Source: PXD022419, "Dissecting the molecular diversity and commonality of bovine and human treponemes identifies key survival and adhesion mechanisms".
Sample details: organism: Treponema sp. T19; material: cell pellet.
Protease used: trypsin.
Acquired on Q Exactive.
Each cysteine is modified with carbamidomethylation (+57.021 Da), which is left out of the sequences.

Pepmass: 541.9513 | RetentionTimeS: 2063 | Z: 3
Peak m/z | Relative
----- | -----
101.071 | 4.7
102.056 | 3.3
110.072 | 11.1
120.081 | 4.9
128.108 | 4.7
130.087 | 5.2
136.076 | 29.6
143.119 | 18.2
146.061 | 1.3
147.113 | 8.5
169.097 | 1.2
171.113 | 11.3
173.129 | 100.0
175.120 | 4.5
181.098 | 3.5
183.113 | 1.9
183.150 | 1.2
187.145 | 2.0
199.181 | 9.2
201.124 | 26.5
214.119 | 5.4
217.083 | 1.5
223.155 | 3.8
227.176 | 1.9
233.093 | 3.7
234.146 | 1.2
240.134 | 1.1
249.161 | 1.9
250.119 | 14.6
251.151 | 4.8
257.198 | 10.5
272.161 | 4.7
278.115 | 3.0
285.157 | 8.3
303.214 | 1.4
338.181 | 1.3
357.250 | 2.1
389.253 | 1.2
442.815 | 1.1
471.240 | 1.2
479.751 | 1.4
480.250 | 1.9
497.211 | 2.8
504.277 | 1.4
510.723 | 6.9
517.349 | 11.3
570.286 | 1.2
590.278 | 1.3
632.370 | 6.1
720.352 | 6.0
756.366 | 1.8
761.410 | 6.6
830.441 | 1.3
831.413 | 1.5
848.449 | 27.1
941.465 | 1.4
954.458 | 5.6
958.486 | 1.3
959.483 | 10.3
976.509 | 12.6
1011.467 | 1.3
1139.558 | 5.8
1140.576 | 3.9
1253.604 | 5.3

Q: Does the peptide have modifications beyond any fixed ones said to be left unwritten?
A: No modifications to list.

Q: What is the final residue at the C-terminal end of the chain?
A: K, lysine.

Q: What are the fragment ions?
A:
m/z 147.113: y1 +K
m/z 303.214: y2 +R
m/z 517.349: y4 +TL
m/z 632.370: y5 +D
m/z 761.410: y6 +E
m/z 848.449: y7 +S
m/z 976.509: y8 +Q
m/z 1139.558: y9 +Y
m/z 570.286: y9^2
m/z 1253.604: y10 +N
m/z 201.124: b2 +SL
m/z 272.161: b3 +A
m/z 130.087: y1-NH3
m/z 830.441: y7-H2O
m/z 831.413: y7-NH3
m/z 958.486: y8-H2O
m/z 959.483: y8-NH3
m/z 479.751: y8-H2O^2
m/z 480.250: y8-NH3^2
m/z 183.113: b2-H2O
m/z 173.129: a2
m/z 143.119: AV-CO internal
m/z 171.113: AV internal
m/z 214.119: VN internal
m/z 217.083: SE internal
m/z 250.119: NY-CO internal
m/z 278.115: NY internal
m/z 285.157: AVN internal
m/z 101.071: imm(Q)
m/z 102.056: imm(E)
m/z 136.076: imm(Y)

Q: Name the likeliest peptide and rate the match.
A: SLAVNYQSEDTLRK, almost certain

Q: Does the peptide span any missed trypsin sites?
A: Missed cleavage count: 1; located after R13.